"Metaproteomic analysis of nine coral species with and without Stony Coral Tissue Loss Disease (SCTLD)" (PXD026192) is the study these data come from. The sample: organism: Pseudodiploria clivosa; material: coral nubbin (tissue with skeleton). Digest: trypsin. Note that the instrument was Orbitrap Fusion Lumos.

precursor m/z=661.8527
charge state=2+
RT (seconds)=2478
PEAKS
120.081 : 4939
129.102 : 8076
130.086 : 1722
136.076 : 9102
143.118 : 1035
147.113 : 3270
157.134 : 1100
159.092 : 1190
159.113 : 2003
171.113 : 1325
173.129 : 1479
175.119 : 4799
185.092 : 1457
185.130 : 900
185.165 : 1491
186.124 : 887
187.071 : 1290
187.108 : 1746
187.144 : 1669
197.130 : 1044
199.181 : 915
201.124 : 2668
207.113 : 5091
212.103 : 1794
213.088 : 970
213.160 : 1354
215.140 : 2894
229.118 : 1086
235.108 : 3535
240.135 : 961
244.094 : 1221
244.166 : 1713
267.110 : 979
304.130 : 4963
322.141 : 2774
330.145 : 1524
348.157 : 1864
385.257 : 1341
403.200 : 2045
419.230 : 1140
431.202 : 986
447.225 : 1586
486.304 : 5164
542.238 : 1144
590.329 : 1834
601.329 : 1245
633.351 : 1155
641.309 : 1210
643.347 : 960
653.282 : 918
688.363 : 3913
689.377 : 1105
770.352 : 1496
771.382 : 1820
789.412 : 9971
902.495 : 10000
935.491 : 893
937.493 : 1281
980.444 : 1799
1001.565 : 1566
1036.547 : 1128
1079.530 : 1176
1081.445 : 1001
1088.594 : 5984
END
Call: AYSVLTSN(+0.98)TPLR (near certain)
Modified residues: deamidation on N8; Precursor error: +2.3 ppm; Share of listed intensity explained: 56%; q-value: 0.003; Observed mass: 1321.691 Da; Order taken from the database: A1-Y2, P10-L11
Peaks accounted for: 136.076: imm. Y, 159.113: int SV-CO, 175.119: y1, 185.165: int VL-CO, 187.108: int SV, 187.144: int LT-CO, 197.130: int LT-H2O, 207.113: a2, 213.160: int VL, 215.140: int LT, 235.108: b2, 304.130: b3-H2O, 322.141: b3, 385.257: y3, 403.200: b4-H2O, 486.304: y4, 601.329: y5, 688.363: y6, 789.412: y7, 902.495: y8, 1001.565: y9, 1088.594: y10